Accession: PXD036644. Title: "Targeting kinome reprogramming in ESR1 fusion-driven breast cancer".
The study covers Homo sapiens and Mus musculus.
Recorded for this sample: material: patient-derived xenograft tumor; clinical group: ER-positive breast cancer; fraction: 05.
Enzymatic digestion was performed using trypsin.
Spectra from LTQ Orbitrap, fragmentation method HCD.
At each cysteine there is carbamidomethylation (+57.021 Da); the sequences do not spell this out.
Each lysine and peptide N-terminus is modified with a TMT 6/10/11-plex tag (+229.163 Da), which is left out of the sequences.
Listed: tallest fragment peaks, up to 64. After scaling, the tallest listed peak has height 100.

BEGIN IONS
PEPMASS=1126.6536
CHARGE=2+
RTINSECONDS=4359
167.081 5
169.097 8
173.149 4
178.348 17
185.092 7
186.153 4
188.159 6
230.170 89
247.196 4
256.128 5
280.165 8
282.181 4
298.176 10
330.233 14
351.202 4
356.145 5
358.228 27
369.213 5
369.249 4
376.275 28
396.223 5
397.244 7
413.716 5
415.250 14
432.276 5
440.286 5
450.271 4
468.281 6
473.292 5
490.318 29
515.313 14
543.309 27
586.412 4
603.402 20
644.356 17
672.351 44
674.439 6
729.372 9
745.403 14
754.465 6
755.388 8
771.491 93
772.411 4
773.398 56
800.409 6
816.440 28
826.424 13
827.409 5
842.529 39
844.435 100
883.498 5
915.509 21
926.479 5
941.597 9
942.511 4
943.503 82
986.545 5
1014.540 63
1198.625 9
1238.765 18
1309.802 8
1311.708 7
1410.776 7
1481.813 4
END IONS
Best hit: QGQETAVAPSLVAPALNK
Reliability: secure
Close rivals: -
Cleavages seen: 16 of 17
Protein match: Microtubule-associated protein RP/EB family member 1 (MAPRE1, Q15691)
Protein's organism: Homo sapiens
Neutral mass: 2251.293 Da
Stretches of unproven order: P9-S10
Peak identities: 376.275 -> y1, 490.318 -> y2, 603.402 -> y3, 674.439 -> y4, 771.491 -> y5, 842.529 -> y6, 941.597 -> y7, 1238.765 -> y10, 1309.802 -> y11, 358.228 -> b1, 415.250 -> b2, 543.309 -> b3, 672.351 -> b4, 773.398 -> b5, 844.435 -> b6, 943.503 -> b7, 1014.540 -> b8, 1198.625 -> b10, 1311.708 -> b11, 1410.776 -> b12, 1481.813 -> b13, 473.292 -> y2-NH3, 754.465 -> y5-NH3, 755.388 -> b5-H2O, 826.424 -> b6-H2O, 827.409 -> b6-NH3, 926.479 -> b7-NH3, 330.233 -> a1, 515.313 -> a3, 644.356 -> a4, 745.403 -> a5, 816.440 -> a6, 915.509 -> a7, 986.545 -> a8, 167.081 -> int(PS-H2O), 169.097 -> int(AP), 185.092 -> int(PS), 256.128 -> int(APS), 280.165 -> int(PSL-H2O), 282.181 -> int(PAL), 298.176 -> int(PSL), 369.213 -> int(APSL), 396.223 -> int(PALN), 397.244 -> int(PSLV), 468.281 -> int(PSLVA), 230.170 -> intact tag